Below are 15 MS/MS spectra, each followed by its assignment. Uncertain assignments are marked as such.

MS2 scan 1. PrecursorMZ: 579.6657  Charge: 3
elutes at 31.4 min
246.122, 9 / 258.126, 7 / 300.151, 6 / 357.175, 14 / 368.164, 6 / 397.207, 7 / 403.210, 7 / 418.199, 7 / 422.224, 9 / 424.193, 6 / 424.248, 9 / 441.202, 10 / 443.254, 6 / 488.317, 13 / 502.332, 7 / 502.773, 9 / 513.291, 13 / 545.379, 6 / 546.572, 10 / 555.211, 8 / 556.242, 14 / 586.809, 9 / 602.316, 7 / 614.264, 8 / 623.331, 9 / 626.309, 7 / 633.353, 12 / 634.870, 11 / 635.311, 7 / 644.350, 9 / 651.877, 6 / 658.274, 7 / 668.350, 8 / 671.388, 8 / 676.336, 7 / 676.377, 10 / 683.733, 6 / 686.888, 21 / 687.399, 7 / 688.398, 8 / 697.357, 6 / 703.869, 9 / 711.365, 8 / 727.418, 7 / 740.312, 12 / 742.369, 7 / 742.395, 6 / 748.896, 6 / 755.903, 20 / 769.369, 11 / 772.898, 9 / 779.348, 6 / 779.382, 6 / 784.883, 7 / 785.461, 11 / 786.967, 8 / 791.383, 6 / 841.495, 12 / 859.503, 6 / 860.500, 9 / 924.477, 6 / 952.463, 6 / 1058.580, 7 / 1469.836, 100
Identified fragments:
443.254 → int. SELL
488.317 → y4
686.888 → y12 2+
841.495 → y7-H2O
859.503 → y7
860.500 → b9-H2O
1469.836 → y13
What it could be:
1. APVPASELLDAK(+57.02)ILSR (very weak)
2. APVPASELLD(+57.02)AKILSR (very weak)
The fragments leave the site open.

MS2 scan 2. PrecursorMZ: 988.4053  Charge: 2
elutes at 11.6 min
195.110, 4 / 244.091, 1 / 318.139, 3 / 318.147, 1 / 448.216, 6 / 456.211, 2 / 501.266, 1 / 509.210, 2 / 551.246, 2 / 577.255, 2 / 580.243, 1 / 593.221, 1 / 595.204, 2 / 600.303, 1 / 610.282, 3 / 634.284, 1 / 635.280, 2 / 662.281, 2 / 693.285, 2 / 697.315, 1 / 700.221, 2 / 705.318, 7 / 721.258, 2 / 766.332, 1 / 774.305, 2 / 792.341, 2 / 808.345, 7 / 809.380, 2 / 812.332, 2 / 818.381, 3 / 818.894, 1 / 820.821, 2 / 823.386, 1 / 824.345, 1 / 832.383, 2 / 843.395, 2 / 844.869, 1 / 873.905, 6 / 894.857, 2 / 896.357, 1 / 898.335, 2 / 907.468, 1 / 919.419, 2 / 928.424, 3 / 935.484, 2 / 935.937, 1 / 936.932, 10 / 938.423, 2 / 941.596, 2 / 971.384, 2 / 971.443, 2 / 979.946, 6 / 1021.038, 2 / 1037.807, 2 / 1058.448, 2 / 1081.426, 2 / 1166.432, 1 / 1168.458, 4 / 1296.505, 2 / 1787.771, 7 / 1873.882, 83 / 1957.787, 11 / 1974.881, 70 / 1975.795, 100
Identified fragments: no assignments
What it could be: none found

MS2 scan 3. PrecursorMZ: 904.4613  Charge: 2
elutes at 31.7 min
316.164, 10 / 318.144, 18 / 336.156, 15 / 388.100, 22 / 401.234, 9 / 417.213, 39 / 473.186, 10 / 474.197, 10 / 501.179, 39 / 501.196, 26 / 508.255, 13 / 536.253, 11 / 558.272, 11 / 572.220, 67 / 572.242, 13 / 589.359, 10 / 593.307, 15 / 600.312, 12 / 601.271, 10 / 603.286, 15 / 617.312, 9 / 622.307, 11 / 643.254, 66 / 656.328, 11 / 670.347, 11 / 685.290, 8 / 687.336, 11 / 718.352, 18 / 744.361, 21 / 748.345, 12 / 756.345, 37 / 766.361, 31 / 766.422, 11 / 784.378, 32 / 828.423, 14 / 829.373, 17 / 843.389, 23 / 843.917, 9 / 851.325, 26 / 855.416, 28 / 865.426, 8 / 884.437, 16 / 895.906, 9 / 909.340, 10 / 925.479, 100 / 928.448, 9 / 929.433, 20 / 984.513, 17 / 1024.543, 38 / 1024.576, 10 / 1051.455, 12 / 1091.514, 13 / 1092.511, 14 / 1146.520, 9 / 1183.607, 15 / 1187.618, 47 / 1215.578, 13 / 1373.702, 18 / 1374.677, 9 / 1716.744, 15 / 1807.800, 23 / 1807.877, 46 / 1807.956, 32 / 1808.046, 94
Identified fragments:
318.144 → b3-H2O
336.156 → b3
417.213 → b4-H2O
536.253 → int. SVWY
600.312 → y5
603.286 → b5-H2O
766.361 → b6-H2O
784.378 → b6
828.423 → y7
865.426 → b7-H2O
925.479 → y8
1024.543 → y9
1091.514 → b9-H2O
1092.511 → b9-H2O iso1
1187.618 → y10
1373.702 → y11
What it could be:
1. TFSVWYVPEVTGTH(+57.02)K (moderate)

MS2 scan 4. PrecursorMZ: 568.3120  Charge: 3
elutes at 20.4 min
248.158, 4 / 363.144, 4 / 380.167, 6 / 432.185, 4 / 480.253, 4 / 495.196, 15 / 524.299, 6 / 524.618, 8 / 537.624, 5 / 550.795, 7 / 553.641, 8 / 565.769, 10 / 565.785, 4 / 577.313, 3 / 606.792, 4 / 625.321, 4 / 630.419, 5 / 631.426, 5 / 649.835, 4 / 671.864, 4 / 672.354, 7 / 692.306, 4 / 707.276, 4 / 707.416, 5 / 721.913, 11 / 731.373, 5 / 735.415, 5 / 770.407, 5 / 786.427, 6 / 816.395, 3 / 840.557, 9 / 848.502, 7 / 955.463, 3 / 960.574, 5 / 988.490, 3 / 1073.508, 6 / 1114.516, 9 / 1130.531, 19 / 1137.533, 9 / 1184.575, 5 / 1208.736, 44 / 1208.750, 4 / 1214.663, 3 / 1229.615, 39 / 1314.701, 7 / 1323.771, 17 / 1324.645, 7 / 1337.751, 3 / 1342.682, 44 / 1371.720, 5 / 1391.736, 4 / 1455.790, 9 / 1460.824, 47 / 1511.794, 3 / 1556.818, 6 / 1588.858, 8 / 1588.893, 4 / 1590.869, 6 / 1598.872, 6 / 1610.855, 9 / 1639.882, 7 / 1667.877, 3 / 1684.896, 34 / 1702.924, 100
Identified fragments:
248.158 → y2
363.144 → b3-NH3
380.167 → b3
432.185 → b7 2+
495.196 → b4
565.769 → b10 2+
606.792 → b11-NH3 2+
630.419 → y6
707.276 → b6
721.913 → y13-H2O 2+
770.407 → b14-NH3 2+
786.427 → y14-NH3 2+
840.557 → y8
1073.508 → b9
1130.531 → b10
1208.736 → y11
1229.615 → b11
1323.771 → y12
1342.682 → b12
1455.790 → b13
1460.824 → y13
1556.818 → b14
1588.893 → y14
1702.924 → parent
What it could be:
1. (+57.02)-GQHDPDRPIGVLLTK (moderate)
2. GQH(+57.02)DPDRPIGVLLTK (very weak)
The fragments leave the site open.
Organism: Mus musculus

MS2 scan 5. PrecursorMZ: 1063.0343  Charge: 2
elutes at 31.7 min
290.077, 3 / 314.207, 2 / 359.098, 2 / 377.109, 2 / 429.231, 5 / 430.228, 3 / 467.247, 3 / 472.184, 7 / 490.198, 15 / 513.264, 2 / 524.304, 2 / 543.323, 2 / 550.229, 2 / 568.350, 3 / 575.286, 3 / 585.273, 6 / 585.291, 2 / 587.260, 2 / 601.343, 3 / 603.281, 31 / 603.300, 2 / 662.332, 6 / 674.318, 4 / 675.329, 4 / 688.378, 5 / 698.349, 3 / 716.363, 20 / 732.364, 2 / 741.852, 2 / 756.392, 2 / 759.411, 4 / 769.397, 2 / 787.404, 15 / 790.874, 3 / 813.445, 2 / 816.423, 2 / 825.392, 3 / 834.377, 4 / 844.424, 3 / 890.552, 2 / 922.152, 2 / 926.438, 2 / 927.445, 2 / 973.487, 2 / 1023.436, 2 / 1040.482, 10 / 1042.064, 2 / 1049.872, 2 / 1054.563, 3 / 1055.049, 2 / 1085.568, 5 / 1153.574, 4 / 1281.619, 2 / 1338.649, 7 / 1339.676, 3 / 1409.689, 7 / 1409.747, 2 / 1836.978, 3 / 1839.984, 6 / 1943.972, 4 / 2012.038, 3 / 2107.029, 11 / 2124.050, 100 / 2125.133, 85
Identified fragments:
290.077 → b2
314.207 → int. SLL
359.098 → b3-H2O
377.109 → b3
472.184 → b4-H2O
490.198 → b4
575.286 → a5
585.273 → b5-H2O
603.281 → b5
662.332 → y5
698.349 → b6-H2O
716.363 → b6
759.411 → a7
769.397 → b7-H2O
787.404 → b7
825.392 → y6
844.424 → b8
926.438 → y7
1040.482 → y8
1085.568 → b10
1153.574 → y9
1281.619 → y10
1338.649 → y11
1409.689 → y12
What it could be:
1. (+43.01)-MDSLLIAGQINTYC(+57.02)QNIK (moderate)

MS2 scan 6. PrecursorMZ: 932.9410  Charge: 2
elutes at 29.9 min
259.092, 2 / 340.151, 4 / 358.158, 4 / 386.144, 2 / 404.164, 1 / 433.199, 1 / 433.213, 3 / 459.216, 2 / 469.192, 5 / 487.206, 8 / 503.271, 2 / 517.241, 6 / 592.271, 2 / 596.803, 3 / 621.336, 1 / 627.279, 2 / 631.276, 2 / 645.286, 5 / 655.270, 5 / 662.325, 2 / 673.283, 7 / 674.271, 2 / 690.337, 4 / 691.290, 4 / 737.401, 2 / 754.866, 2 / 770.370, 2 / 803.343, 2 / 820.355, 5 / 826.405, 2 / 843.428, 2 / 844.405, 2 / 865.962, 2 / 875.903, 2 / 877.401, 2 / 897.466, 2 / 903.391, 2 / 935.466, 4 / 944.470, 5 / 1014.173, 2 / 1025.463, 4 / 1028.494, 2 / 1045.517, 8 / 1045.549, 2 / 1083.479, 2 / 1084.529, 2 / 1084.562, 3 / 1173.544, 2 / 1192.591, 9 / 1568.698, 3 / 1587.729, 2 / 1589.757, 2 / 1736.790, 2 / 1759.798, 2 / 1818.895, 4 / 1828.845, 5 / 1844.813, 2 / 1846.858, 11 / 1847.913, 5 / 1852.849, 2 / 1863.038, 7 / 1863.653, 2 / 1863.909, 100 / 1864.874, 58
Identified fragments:
340.151 → b3-H2O
358.158 → b3
469.192 → b4-H2O
487.206 → b4
596.803 → y10 2+
645.286 → a5
655.270 → b5-H2O
673.283 → b5
820.355 → b6
826.405 → y7-NH3
843.428 → y7
903.391 → b7-H2O
944.470 → y8
1028.494 → y9-NH3
1045.517 → y9
1192.591 → y10
1864.874 → parent
What it could be:
1. EVEEWFTTQT(-18.01)EELNK (very weak)
2. EVEEWFTT(-18.01)QTEELNK (very weak)
3. EVEEWFTTQTE(-18.01)ELNK (very weak)
4. EVEEWFTTQTEE(-18.01)LNK (very weak)
The fragments leave the site open.

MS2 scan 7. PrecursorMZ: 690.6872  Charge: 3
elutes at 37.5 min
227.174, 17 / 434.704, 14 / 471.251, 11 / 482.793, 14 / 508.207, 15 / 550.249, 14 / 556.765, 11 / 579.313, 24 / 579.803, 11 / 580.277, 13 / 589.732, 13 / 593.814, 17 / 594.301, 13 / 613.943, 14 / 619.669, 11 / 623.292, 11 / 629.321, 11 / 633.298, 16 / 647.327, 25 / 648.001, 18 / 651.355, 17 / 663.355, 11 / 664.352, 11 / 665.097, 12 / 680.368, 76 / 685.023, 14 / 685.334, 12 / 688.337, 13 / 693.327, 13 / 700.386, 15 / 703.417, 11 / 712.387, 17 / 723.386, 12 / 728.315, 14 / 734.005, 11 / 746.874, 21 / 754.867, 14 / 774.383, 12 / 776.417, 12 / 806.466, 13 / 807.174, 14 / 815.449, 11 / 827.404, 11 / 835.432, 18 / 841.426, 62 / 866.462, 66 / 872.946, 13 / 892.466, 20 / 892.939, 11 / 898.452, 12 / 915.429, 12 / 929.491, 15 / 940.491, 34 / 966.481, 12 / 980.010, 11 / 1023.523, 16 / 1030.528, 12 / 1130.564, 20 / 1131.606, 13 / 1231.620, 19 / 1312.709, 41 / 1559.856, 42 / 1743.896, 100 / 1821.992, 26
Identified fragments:
227.174 → b2
579.313 → y5
680.368 → y6
685.023 → parent-NH3 3+
712.387 → b6
841.426 → b7
866.462 → y8
940.491 → b8
1023.523 → b9-H2O
1130.564 → y10
What it could be:
1. LLH(+57.02)YAGEVTYSVTGFLDK (very weak)
2. (+57.02)-LLHYAGEVTYSVTGFLDK (very weak)
The fragments leave the site open.

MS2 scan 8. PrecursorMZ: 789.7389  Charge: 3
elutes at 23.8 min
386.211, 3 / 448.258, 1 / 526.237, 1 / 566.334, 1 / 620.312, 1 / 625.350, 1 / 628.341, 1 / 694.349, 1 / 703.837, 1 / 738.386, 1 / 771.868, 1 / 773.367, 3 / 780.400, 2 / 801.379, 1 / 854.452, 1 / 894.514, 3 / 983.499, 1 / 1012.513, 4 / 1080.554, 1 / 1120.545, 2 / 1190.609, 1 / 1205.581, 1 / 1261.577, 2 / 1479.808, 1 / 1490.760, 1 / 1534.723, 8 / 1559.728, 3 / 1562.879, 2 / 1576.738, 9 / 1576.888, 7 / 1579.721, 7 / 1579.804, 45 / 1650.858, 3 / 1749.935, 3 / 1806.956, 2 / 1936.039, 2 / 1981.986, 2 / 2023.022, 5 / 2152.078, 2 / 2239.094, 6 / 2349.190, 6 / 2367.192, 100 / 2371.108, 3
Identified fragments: no assignments
What it could be: no peptide assigned

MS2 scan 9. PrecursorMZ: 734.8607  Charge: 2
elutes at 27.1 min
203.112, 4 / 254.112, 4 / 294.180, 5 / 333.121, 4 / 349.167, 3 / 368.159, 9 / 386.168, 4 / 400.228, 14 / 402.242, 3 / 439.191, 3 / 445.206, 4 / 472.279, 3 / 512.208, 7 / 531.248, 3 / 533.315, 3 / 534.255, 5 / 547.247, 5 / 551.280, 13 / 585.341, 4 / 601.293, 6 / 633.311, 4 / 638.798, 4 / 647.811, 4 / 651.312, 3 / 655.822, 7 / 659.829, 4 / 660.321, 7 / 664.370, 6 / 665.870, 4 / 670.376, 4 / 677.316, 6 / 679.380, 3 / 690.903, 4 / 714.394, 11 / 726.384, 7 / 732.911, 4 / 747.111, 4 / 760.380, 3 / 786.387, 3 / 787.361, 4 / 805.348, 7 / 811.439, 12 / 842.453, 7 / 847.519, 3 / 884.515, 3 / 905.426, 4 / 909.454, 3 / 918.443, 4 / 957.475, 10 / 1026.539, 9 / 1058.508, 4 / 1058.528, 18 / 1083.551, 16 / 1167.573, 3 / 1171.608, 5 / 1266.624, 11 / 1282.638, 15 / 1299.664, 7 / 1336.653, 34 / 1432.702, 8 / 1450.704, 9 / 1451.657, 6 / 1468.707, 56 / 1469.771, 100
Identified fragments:
294.180 → y2
368.159 → b5-H2O
386.168 → b5
512.208 → b7-H2O
534.255 → y4-NH3
551.280 → y4
664.370 → y5
805.348 → b9
811.439 → y6
918.443 → b10
1026.539 → y8
1083.551 → y9
1167.573 → y10-NH3
1336.653 → y12-H2O
1468.707 → parent
What it could be:
1. GGST(-18.01)TGSQFLEQFK (very weak)
2. GGS(-18.01)TTGSQFLEQFK (very weak)
3. GGSTT(-18.01)GSQFLEQFK (very weak)
The fragments leave the site open.

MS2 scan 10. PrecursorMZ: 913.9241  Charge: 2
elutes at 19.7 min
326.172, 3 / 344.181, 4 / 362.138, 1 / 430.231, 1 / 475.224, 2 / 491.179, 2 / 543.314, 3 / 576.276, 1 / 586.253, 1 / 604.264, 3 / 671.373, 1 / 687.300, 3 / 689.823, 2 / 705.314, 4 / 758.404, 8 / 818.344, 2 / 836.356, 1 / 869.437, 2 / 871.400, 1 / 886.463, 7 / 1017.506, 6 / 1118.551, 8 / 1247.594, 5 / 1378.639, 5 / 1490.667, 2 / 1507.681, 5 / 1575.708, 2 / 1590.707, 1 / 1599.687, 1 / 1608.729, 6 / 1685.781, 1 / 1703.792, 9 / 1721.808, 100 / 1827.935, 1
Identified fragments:
326.172 → b3-H2O
344.181 → b3
475.224 → b4
586.253 → b5-H2O
604.264 → b5
687.300 → b6-H2O
705.314 → b6
818.344 → b7-H2O
836.356 → b7
What it could be:
1. LTEMETMQSQLM(+57.02)AEK (very weak)
2. LTEMETMQSQLMAE(+57.02)K (very weak)
The fragments leave the site open.

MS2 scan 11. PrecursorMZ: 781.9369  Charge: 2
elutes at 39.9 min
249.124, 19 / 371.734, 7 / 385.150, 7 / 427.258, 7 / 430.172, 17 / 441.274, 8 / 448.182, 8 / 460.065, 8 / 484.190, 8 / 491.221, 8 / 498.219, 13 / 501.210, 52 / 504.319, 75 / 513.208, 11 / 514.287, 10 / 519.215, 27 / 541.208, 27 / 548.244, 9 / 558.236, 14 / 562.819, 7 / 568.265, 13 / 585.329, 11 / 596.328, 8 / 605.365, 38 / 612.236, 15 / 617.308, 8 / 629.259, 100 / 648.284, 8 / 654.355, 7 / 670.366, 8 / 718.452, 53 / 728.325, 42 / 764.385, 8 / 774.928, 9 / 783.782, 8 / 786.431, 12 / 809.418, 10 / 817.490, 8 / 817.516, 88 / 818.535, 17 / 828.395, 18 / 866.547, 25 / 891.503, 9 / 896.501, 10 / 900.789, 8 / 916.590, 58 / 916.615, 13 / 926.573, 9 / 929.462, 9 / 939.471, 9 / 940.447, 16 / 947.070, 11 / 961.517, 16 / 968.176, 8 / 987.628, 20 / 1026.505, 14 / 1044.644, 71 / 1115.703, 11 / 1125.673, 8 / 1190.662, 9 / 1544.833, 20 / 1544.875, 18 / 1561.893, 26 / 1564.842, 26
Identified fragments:
249.124 → a2
430.172 → b4-H2O
448.182 → b4
491.221 → a5
501.210 → b5-H2O
504.319 → y4
519.215 → b5
558.236 → b6-H2O
605.365 → y5
629.259 → b7-H2O
718.452 → y6
728.325 → b8-H2O
817.516 → y7
828.395 → b9-NH3
916.590 → y8
987.628 → y9
1044.644 → y10
What it could be:
1. EFGNAGAVVLTPLFK (very strong)
Precursor mass error: +5.6 ppm
Cleavages seen: 8 of 14
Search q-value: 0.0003
Organism: Mus musculus
Stretches of unproven order: E1-N4, P12-K15

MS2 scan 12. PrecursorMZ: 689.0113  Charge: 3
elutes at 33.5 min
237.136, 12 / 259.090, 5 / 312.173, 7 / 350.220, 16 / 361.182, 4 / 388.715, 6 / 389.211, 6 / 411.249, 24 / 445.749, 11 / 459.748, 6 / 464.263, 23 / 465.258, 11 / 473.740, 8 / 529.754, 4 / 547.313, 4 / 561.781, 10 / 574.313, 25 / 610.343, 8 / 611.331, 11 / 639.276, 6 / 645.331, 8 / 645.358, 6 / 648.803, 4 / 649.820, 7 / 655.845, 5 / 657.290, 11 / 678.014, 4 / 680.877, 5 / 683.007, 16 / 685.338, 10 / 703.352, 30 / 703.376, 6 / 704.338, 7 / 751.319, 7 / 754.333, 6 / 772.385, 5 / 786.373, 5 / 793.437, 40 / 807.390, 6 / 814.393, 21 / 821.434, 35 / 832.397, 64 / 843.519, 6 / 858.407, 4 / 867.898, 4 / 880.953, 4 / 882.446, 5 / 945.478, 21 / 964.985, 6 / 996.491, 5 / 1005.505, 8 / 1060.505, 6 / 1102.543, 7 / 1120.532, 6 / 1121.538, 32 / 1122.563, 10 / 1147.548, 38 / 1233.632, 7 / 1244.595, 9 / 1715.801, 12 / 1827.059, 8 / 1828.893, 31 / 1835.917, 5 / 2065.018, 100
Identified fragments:
237.136 → b2
312.173 → y2
350.220 → b3
411.249 → y3
459.748 → b8 2+
464.263 → b4
574.313 → y4
611.331 → b5
683.007 → parent-H2O 3+
685.338 → y5-H2O
703.352 → y5
793.437 → a7
814.393 → y6-H2O
821.434 → b7
832.397 → y6
858.407 → y14 2+
945.478 → y7
1005.505 → b9
1060.505 → y8
1102.543 → b10-H2O
1120.532 → b10
1147.548 → y9
1233.632 → b11
1244.595 → y10
1715.801 → y14
1828.893 → y15
2065.018 → parent
What it could be:
1. HVINFD(-18.01)LPSDIEEYVHR (strong)
Precursor mass error: +2.7 ppm
Cleavages seen: 13 of 16
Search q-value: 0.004
Stretches of unproven order: H1-V2, D6-L7, H16-R17

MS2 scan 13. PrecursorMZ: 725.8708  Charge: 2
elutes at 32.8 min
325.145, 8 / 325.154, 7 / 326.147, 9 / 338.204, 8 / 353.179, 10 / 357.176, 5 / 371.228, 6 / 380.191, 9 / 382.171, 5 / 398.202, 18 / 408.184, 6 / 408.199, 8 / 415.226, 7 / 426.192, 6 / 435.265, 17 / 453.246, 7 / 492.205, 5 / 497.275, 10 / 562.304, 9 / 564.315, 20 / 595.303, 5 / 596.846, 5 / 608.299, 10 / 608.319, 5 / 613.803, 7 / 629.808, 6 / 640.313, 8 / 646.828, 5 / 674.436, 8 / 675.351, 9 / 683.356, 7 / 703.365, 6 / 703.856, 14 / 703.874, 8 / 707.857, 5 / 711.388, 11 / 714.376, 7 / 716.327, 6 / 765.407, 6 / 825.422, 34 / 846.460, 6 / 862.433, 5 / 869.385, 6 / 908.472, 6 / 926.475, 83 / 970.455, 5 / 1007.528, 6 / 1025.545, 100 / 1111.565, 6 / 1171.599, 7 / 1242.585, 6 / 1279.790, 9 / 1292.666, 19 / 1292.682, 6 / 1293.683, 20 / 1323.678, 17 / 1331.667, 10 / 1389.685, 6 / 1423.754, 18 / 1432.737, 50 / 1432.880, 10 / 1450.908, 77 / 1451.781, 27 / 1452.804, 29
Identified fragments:
398.202 → a5
408.184 → b5-H2O
426.192 → b5
435.265 → y3
564.315 → y4
608.299 → b7-H2O
646.828 → y11 2+
711.388 → y5
825.422 → y6
908.472 → y7-H2O
926.475 → y7
1007.528 → y8-H2O
1025.545 → y8
1292.666 → y11
What it could be:
1. GTQ(-17.03)GVVTNFEIFR (moderate)

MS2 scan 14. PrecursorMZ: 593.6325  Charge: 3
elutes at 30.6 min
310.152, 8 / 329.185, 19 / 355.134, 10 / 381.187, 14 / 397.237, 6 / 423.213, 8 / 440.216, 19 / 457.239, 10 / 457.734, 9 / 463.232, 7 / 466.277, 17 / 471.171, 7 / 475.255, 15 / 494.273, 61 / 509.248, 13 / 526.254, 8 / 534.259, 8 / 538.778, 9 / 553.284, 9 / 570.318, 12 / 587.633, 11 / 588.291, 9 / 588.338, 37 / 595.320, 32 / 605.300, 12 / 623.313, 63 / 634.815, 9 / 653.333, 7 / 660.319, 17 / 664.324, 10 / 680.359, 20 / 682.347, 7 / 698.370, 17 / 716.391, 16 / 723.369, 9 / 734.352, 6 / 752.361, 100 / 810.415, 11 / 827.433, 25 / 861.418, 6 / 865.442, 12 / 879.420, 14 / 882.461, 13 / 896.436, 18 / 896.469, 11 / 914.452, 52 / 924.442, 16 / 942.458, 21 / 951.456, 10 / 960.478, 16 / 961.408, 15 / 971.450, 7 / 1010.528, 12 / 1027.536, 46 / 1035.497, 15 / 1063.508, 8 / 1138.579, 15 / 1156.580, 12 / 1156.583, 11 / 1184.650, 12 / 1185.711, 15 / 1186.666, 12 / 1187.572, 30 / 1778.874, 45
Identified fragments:
310.152 → b3
329.185 → y3-NH3
381.187 → b4
440.216 → int. LSE(-18.01)Q
457.239 → y4-H2O
457.734 → y8 2+
466.277 → a5
475.255 → y4
494.273 → b5
570.318 → y5-H2O
587.633 → parent-H2O 3+
588.338 → y5
595.320 → a6
605.300 → b6-H2O
623.313 → b6
634.815 → y11-NH3 2+
698.370 → y6-H2O
716.391 → y6
734.352 → b7-H2O
752.361 → b7
810.415 → y7-NH3
827.433 → y7
865.442 → b8
896.436 → y8-H2O
914.452 → y8
1010.528 → y9-NH3
1027.536 → y9
1063.508 → b10
1138.579 → y10-H2O
1156.583 → y10
What it could be:
1. HATALEELSE(-18.01)QLEQAK (weak)
2. HATALEELS(-18.01)EQLEQAK (very weak)
The fragments leave the site open.
Organism: Mus musculus

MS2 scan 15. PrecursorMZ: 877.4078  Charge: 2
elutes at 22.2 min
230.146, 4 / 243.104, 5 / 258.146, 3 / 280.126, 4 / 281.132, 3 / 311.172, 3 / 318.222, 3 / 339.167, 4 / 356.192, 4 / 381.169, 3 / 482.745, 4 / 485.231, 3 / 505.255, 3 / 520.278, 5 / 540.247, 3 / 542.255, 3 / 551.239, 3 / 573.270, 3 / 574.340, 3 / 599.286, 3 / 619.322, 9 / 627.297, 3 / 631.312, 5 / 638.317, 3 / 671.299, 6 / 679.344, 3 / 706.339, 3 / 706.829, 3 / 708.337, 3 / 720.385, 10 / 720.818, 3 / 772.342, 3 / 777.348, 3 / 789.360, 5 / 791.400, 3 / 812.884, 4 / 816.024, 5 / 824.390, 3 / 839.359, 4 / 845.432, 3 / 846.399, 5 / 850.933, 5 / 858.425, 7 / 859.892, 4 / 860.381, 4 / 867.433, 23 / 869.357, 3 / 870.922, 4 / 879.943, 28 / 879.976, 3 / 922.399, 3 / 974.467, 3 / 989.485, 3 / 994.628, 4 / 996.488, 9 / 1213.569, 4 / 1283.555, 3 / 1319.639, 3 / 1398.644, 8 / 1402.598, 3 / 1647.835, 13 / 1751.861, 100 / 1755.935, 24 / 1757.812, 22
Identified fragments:
243.104 → b2
339.167 → b3-NH3
356.192 → b3
485.231 → b4
542.255 → y10 2+
619.322 → y6
671.299 → b5
720.385 → y7
867.433 → y8
869.357 → b7-H2O
996.488 → y9
1398.644 → y12
What it could be:
1. NQLEE(+57.02)SEFTC(+57.02)AAAVK (weak)
2. NQLE(+57.02)ESEFTC(+57.02)AAAVK (very weak)
The fragments leave the site open.

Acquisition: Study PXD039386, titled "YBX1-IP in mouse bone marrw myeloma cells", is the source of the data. Origin (species): Mus musculus. Recorded for this sample: material: bone marrow myeloma cells; treatment: immunoprecipitation with anti-YBX1 antibody; extract: YBX1 immunoprecipitate, in-gel trypsin digest. Protease for the digest: trypsin. Spectra were recorded on Q Exactive HF using CID fragmentation.